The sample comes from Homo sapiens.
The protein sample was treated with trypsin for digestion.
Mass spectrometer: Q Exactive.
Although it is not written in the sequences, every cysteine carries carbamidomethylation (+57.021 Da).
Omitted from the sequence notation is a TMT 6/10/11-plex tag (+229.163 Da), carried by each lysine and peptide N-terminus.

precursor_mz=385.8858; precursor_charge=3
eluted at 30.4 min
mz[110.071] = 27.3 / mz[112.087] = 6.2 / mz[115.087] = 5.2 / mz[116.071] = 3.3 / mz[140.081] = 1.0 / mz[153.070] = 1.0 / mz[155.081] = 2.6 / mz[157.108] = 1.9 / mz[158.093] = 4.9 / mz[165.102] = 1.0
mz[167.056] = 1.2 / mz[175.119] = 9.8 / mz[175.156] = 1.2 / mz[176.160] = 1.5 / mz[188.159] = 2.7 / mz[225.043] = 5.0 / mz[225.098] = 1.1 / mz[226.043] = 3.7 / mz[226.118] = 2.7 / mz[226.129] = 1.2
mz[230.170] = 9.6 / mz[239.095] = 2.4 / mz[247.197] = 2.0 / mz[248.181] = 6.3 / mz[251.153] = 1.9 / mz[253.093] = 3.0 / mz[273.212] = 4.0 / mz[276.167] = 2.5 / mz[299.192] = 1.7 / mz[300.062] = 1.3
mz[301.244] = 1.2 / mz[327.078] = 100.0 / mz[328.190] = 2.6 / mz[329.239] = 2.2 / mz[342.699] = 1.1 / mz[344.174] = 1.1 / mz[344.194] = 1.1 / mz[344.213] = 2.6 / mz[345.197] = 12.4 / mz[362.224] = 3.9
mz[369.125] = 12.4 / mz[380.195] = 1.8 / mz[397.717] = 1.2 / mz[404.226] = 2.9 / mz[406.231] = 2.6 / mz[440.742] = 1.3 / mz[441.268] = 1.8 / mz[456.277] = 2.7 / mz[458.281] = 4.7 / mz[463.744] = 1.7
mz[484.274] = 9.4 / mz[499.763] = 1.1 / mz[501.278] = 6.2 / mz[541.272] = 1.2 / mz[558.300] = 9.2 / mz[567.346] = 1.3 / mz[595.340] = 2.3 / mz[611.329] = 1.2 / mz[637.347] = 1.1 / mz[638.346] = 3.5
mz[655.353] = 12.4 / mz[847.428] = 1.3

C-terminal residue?
Residue: arginine (R).

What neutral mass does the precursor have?
The value is 1154.636 Da, the product of (m/z − 1.00728) and 3.

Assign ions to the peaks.
175.12 y1; 276.17 y2; 404.23 y3; 501.28 y4; 558.30 y5; 655.35 y6; 406.23 y7++; 345.20 b1; 251.15 b2++; 328.19 b4++; 440.74 b6++; 157.11 y1-H2O; 158.09 y1-NH3; 541.27 y5-NH3; 637.35 y6-H2O; 397.72 y7-NH3++; 484.27 b2-NH3; 638.35 b4-NH3; 380.20 internal PGPQ; 112.09 Imm-R-NH3; 230.17 whole tag

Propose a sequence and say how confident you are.
1) N(deam)RPGPQTR [99%]

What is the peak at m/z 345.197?
You are looking at b1 at m/z 345.197, which corresponds to the first residue (N), charge 1+.

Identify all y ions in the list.
y1, y2, y3, y4, y5, y6 and y7.

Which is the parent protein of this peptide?
Protein arginine N-methyltransferase 5 (PRMT5, O14744), residues 61 to 68.

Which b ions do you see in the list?
b1, b2, b4 and b6.